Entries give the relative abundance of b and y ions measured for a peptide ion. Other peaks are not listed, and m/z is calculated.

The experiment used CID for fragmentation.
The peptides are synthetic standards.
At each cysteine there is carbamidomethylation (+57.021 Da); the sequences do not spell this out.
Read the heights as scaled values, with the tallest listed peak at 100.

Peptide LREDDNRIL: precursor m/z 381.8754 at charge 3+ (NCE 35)
132.102 10 y1
245.186 4 y2
258.169 10 y4++
270.192 7 b2
315.682 22 y5++
372.170 11 b6++
373.196 9 y6++
399.235 2 b3
401.287 13 y3
437.717 1 y7++
450.220 15 b7++
506.762 100 b8++
514.262 12 b4
515.330 22 y4
629.289 2 b5
630.357 5 y5

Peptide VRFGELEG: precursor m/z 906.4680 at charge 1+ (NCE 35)
256.177 3 b2
403.245 5 b3
447.209 10 y4
460.267 12 b4
504.230 2 y5
589.309 73 b5
651.298 11 y6
702.393 37 b6
807.400 7 y7
831.436 100 b7

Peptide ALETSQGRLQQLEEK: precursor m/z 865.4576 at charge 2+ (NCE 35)
276.155 18 y2
314.171 2 b3
405.198 8 y3
415.219 2 b4
502.251 1 b5
518.282 21 y4
542.791 2 b10++
550.807 2 y9++
606.820 13 b11++
614.836 4 y10++
630.309 6 b6
646.341 14 y5
658.352 9 y11++
663.362 11 b12++
687.331 3 b7
708.876 61 y12++
727.884 6 b13++
773.397 26 y13++
774.399 12 y6
792.405 4 b14++
829.939 10 y14++
843.432 39 b8
887.483 14 y7
956.516 26 b9
1043.584 5 y8
1084.575 73 b10
1100.606 31 y9
1212.633 59 b11
1228.664 9 y10
1315.696 14 y11
1325.717 60 b12
1416.744 9 y12
1454.760 100 b13
1545.787 4 y13
1583.802 38 b14

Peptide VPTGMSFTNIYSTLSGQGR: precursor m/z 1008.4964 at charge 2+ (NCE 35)
355.198 2 b4
360.199 2 y3
417.220 11 y4
486.238 6 b5
504.252 26 y5
573.270 3 b6
617.337 17 y6
718.384 21 y7
720.339 7 b7
722.365 4 y13++
765.881 1 y14++
805.416 58 y8
821.386 6 b8
859.912 1 y16++
910.436 5 y17++
935.429 8 b9
958.962 43 y18++
968.480 100 y9
1048.513 20 b10
1081.564 20 y10
1195.607 40 y11
1211.577 12 b11
1296.654 47 y12
1298.609 7 b12
1399.656 3 b13
1443.723 23 y13
1512.740 8 b14
1530.755 35 y14
1599.772 2 b15
1661.795 3 y15
1718.817 8 y16
1784.852 3 b17
1819.864 7 y17

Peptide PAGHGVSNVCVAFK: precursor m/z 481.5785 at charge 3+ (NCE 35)
147.113 5 y1
169.097 2 b2
182.092 6 b4++
183.113 1 y3++
210.603 5 b5++
226.119 2 b3
232.647 2 y4++
260.137 27 b6++
294.181 18 y2
303.653 11 b7++
312.662 12 y5++
360.675 35 b8++
362.197 16 y6++
363.178 9 b4
365.218 16 y3
410.209 29 b9++
419.218 13 y7++
420.199 23 b5
462.734 29 y8++
464.287 53 y4
490.224 7 b10++
512.268 7 y9++
519.267 18 b6
539.759 13 b11++
540.779 8 y10++
575.277 26 b12++
606.299 13 b7
609.308 17 y11++
624.317 100 y5
637.819 10 y12++
648.811 12 b13++
673.338 13 y13++
720.342 30 b8
723.386 24 y6
819.411 9 b9
837.429 12 y7
924.461 26 y8
1080.551 1 y10

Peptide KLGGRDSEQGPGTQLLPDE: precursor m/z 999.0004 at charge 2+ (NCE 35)
360.140 9 y3
473.224 4 y4
627.357 7 b6
706.350 4 b14++
714.367 2 y6
762.892 14 b15++
819.434 100 b16++
843.432 8 b8
867.960 3 b17++
878.411 2 y17++
925.474 29 b18++
934.953 4 y18++
969.489 4 y9
971.490 10 b9
1026.510 4 y10
1028.512 7 b10
1154.569 2 y11
1182.586 2 b12
1283.634 4 b13
1370.643 3 y13
1411.692 4 b14
1524.776 6 b15
1637.861 15 b16
1755.814 1 y17

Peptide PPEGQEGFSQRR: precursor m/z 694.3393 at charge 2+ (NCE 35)
324.155 4 b3
375.704 2 y6++
381.177 1 b4
504.254 2 y8++
509.235 4 b5
532.765 100 y9++
597.286 51 y10++
607.283 9 b11++
638.278 32 b6
645.813 43 y11++
750.401 30 y6
842.368 3 b8
879.443 3 y7
929.400 2 b9
1057.458 3 b10
1064.523 5 y9
1193.566 2 y10
1213.560 41 b11

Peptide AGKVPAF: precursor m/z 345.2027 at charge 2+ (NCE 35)
129.066 5 b2
166.086 68 y1
237.123 5 y2
257.161 3 b3
262.663 4 b6++
334.176 15 y3
356.229 13 b4
433.245 3 y4
453.282 5 b5
524.319 100 b6
561.340 8 y5
618.361 8 y6

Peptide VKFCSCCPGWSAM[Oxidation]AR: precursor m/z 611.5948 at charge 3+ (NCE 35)
228.171 4 b2
246.156 2 y2
276.134 2 y5++
311.655 2 b5++
369.174 9 y6++
375.239 4 b3
391.670 1 b6++
393.191 6 y3
397.684 3 y7++
446.211 52 y8++
464.229 26 y4
471.685 5 b7++
520.212 7 b8++
526.226 22 y9++
535.270 12 b4
548.722 19 b9++
551.261 100 y5
622.302 6 b5
641.762 60 b10++
649.757 8 y11++
685.278 15 b11++
720.797 5 b12++
729.773 3 y12++
737.340 19 y6
782.332 10 b6
794.361 20 y7
803.307 27 y13++
829.833 4 b14++
867.354 3 y14++
891.414 20 y8
942.363 21 b7
1051.445 1 y9
1096.437 7 b9
1282.517 2 b10

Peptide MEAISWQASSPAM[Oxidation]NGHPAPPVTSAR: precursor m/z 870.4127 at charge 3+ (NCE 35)
261.090 2 b2
332.127 10 b3
333.188 1 y3
445.212 5 b4
532.244 2 b5
602.315 1 y12++
675.833 2 y13++
711.351 2 y14++
718.323 7 b6
727.410 10 y7
759.878 51 y15++
803.394 44 y16++
846.910 55 y17++
857.869 5 b16++
882.428 41 y18++
895.500 14 y9
917.419 10 b8
941.914 2 b18++
946.458 46 y19++
1004.451 6 b9
1032.558 1 y10
1038.967 1 b20++
1039.497 39 y20++
1083.013 100 y21++
1091.483 5 b10
1139.555 11 y22++
1175.074 7 y23++
1182.541 2 b23++
1239.595 2 y24++

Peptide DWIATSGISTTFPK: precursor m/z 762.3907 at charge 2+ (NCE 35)
244.166 24 y2
302.114 38 b2
391.234 50 y3
415.198 32 b3
425.737 1 y8++
486.235 25 b4
492.282 13 y4
555.295 2 y11++
587.282 22 b5
593.329 51 y5
611.838 20 y12++
674.314 20 b6
680.361 100 y6
704.877 2 y13++
731.336 16 b7
793.445 28 y7
844.420 61 b8
850.467 82 y8
931.452 32 b9
937.499 68 y9
1032.500 4 b10
1038.547 71 y10
1109.584 95 y11
1133.547 25 b11
1222.668 24 y12
1280.616 35 b12
1377.668 3 b13

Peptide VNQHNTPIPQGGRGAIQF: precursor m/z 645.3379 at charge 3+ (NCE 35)
294.145 4 y2
396.193 1 b7++
407.229 1 y3
452.735 13 b8++
478.266 2 y4
501.262 2 b9++
515.775 100 y10++
535.287 1 y5
565.291 6 b10++
572.317 2 y11++
593.279 4 b5
593.802 3 b11++
620.844 4 y12++
622.313 2 b12++
671.367 2 y13++
694.327 3 b6
700.363 2 b13++
728.874 1 b14++
748.410 3 y7
764.392 10 b15++
805.432 9 y8
820.934 42 b16++
860.948 1 y16++
884.964 51 b17++
904.464 64 b8
933.490 3 y9
1030.543 15 y10

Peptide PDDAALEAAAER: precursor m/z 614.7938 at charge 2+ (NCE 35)
175.119 4 y1
213.087 10 b2
304.162 7 y2
323.661 1 y6++
328.114 43 b3
375.199 21 y3
399.151 21 b4
446.236 29 y4
470.188 34 b5
508.754 3 y10++
517.273 62 y5
566.267 4 y11++
583.272 32 b6
646.315 100 y6
712.315 26 b7
759.400 100 y7
783.352 16 b8
830.437 68 y8
854.389 13 b9
901.474 19 y9
925.426 6 b10
1016.501 26 y10
1054.469 17 b11
1131.528 11 y11

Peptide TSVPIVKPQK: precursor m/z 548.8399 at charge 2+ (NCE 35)
189.087 2 b2
288.155 2 b3
372.224 5 y3
405.266 100 y7++
454.800 24 y8++
475.787 1 b9++
498.292 2 b5
500.319 6 y4
597.361 1 b6
599.388 8 y5
712.472 3 y6
809.524 76 y7
908.593 2 y8
950.567 2 b9